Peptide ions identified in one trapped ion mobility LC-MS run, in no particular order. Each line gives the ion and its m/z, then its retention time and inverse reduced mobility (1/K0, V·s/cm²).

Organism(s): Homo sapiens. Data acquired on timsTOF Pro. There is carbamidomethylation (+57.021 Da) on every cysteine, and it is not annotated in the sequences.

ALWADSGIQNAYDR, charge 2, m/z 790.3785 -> 1/K0 1.046, RT 57.8 min
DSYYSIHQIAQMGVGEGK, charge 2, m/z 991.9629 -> 1/K0 1.212, RT 60.2 min
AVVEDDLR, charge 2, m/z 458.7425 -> 1/K0 0.832, RT 21.0 min
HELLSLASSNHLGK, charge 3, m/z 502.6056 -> 1/K0 0.857, RT 39.6 min
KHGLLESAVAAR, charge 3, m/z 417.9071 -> 1/K0 0.778, RT 27.0 min
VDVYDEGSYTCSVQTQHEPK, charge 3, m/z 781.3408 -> 1/K0 1.027, RT 41.7 min
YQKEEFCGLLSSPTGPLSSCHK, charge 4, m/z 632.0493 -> 1/K0 0.935, RT 56.6 min
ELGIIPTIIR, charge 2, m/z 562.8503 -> 1/K0 0.888, RT 78.4 min
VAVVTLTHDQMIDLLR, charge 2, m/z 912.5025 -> 1/K0 1.207, RT 77.3 min
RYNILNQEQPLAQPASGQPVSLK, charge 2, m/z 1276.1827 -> 1/K0 1.326, RT 58.3 min
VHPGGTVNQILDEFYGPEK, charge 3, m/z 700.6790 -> 1/K0 0.910, RT 73.4 min
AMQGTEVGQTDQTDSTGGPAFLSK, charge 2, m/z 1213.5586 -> 1/K0 1.320, RT 52.4 min
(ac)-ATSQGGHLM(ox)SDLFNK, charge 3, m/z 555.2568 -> 1/K0 0.792, RT 51.3 min
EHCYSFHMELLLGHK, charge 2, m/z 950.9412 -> 1/K0 1.155, RT 54.5 min
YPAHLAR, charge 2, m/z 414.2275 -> 1/K0 0.790, RT 16.1 min
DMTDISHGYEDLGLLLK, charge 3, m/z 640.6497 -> 1/K0 0.900, RT 88.0 min
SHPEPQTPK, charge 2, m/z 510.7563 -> 1/K0 0.841, RT 7.2 min
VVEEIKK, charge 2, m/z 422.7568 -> 1/K0 0.783, RT 10.3 min
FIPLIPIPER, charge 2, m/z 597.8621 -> 1/K0 0.945, RT 83.3 min
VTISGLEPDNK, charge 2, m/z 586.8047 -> 1/K0 0.910, RT 42.0 min
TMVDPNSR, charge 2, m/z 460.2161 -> 1/K0 0.808, RT 19.7 min
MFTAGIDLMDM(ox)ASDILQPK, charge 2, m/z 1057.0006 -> 1/K0 1.272, RT 99.3 min